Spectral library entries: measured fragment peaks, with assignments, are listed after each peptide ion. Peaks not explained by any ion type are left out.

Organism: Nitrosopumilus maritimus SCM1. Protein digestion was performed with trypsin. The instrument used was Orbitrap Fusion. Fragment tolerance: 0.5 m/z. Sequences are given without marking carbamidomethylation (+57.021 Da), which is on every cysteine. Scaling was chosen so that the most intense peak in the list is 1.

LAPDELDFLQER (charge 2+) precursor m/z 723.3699
157.09 , 0.101 [a2 or y1-H2O]
175.14 , 0.168 [y1]
185.13 , 0.188 [b2]
432.28 , 0.098 [y3]
545.36 , 0.158 [y4]
621.37 , 0.177 [b6-H2O]
631.33 , 1.000 [y10++]
666.82 , 0.071 [y11++]
692.41 , 0.248 [y5]
693.48 , 0.131 [y5 isotope]
807.45 , 0.484 [y6]
808.45 , 0.167 [y6 isotope]
920.55 , 0.316 [y7]
921.45 , 0.131 [y7 isotope]
1049.62 , 0.311 [y8]
1050.54 , 0.133 [y8 isotope]
1164.57 , 0.283 [y9]
1165.59 , 0.167 [y9 isotope]
1261.65 , 0.271 [y10]
1262.67 , 0.159 [y10 isotope]
Reliability: 99%

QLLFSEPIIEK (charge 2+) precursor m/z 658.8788
120.14 , 0.521 [immonium F]
129.10 , 0.197 [y1-H2O]
147.07 , 0.190 [y1]
214.18 , 0.837 [a2]
224.16 , 0.317 [b2-H2O]
242.15 , 0.524 [b2]
258.14 , 0.201 [y2-H2O]
276.17 , 0.240 [y2]
337.28 , 0.188 [b3-H2O]
338.24 , 0.332 [b3-NH3]
355.28 , 0.374 [b3]
356.23 , 0.090 [b3 isotope]
389.25 , 0.312 [y3]
599.46 , 0.804 [y5]
600.36 , 0.143 [y5 isotope]
649.95 , 0.648 [prec-H2O++]
700.37 , 0.151 [b6-H2O]
710.43 , 0.129 [y6-H2O]
728.48 , 0.181 [y6]
815.53 , 1.000 [y7]
816.48 , 0.449 [y7 isotope]
910.50 , 0.200 [b8-H2O]
962.61 , 0.975 [y8]
963.59 , 0.624 [y8 isotope]
1023.65 , 0.110 [b9-H2O]
1075.63 , 0.852 [y9]
1076.65 , 0.543 [y9 isotope]
1188.83 , 0.084 [y10]
Reliability: 99%